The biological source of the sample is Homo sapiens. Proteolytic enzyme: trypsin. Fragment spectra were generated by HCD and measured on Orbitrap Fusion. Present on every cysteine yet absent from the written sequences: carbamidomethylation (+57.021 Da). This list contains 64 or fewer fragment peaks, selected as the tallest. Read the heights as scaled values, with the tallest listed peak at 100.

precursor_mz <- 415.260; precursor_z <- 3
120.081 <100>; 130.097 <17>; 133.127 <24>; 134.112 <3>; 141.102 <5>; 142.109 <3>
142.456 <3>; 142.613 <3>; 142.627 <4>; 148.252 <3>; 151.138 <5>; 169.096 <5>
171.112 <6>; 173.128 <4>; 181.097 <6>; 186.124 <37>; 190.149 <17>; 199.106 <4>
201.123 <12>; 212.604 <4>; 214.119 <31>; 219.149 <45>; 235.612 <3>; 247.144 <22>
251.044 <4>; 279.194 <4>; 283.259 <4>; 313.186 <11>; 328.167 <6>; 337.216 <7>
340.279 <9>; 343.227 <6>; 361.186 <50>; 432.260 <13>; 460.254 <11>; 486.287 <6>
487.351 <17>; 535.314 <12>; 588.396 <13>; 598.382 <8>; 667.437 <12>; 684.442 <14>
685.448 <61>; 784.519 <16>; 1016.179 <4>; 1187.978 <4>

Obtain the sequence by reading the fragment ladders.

The uncharged mass of the precursor at m/z 415.260 (3+) is 1242.758 Da.

We read the y series from the C-terminus, starting from water plus a proton (19.018):
y1 151.138: +132.120 = K(+4.03)
y2 283.259: +132.121 = K(+4.03)
y3 340.279: +57.020 = G
y4 487.351: +147.072 = F
y5 588.396: +101.045 = T
y6 685.448: +97.052 = P
y7 784.519: +99.071 = V
Remaining mass between the last y ion and MH+: 459.25 = an unresolved gap

b ladder, read from the N-terminal end, beginning with a proton (1.007):
b2 247.144: +246.137 = a gap that could be F + V
b3 361.186: +114.042 = N
b4 460.254: +99.068 = V

The steps fix [246.137]NVVPTFGK[Label:2H(4)]K[Label:2H(4)], where a mass stands for residues that they leave open.

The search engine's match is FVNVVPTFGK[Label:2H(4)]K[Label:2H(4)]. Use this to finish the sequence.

246.137 Da is FV, whose residues add up to 246.137.
Calculated mass 1242.758 Da; observed 1242.758 Da.

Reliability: very high, 99%
Peak annotations:
120.081,immonium F
685.448,y_6
361.186,b_3
219.149,a_2
186.124,VN-28 internal
214.119,VN internal
133.127,y_1-18
247.144,b_2
487.351,y_4
190.149,GK[Label:2H(4)] internal
784.519,y_7
432.260,a_4
588.396,y_5
667.437,y_6-18
535.314,PTFGK[Label:2H(4)] internal
460.254,b_4
313.186,VNV internal
340.279,y_3
337.216,FGK[Label:2H(4)] internal
181.097,PT-18 internal
343.227,y_6(2+)
171.112,PT-28 internal
151.138,y_1
283.259,y_2
199.106,PT internal
134.112,y_1-17